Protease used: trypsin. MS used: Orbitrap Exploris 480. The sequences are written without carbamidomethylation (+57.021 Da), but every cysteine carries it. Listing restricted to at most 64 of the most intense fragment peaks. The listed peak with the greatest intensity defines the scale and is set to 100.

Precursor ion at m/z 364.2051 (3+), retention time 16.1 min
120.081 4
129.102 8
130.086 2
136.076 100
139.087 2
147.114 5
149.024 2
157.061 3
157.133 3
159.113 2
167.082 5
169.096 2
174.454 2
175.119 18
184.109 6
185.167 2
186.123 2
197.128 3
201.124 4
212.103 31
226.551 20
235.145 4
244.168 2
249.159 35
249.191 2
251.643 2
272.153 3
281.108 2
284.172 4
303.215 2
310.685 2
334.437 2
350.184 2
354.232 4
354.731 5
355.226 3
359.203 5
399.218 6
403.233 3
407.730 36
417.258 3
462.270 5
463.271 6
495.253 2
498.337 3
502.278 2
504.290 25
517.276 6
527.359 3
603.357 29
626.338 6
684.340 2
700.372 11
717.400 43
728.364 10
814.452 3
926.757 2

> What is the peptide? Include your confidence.
LYPNVSNKR (prob. 0.99)

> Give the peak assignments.
- 136.08: Y immonium
- 175.12: y1
- 184.11: PN-CO internal
- 212.10: PN internal
- 249.16: a2
- 303.22: y2
- 359.20: y6^2
- 399.22: y7-NH3^2
- 407.73: y7^2
- 417.26: y3
- 504.29: y4
- 603.36: y5
- 700.37: y6-NH3
- 717.40: y6
- 814.45: y7